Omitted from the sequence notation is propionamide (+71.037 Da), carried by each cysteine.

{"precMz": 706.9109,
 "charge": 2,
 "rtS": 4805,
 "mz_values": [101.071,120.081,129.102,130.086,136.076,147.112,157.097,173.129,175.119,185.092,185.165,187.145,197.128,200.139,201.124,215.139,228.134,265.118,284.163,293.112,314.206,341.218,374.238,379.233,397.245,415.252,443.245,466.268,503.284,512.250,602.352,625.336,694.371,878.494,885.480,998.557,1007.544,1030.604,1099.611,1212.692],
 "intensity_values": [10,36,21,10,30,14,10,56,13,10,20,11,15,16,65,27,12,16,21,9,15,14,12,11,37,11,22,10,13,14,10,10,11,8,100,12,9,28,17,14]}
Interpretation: SILTLPWVELGGK, probability 99%
Calculated mass: 1411.8075 Da
Precursor error: -0.2 ppm
Matched intensity: 65%
Protein's organism: Bos taurus
Measured neutral mass: 1411.807 Da
Interpreted peaks:
ion	m/z
y1-H2O	129.102
y1-NH3	130.086
y1	147.112
a2	173.129
int LT-CO	187.145
int LT-H2O	197.128
b2	201.124
int LT	215.139
int LGG	228.134
b3	314.206
y4	374.238
b4-H2O	397.245
b4	415.252
y8^2	443.245
y5	503.284
int PWVE	512.250
y6	602.352
int PWVEL	625.336
y8	885.480
y9	998.557
y10	1099.611
y11	1212.692

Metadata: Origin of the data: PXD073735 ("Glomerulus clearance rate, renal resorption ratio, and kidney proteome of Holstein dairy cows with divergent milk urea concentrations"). Sample source (organism): Bos taurus. Conditions of this sample: strain: German Holstein; material: kidney cortex and medulla; medium: total mixed ration, 15% crude protein. Digestion protease: trypsin. MS/MS acquired on Q Exactive HF.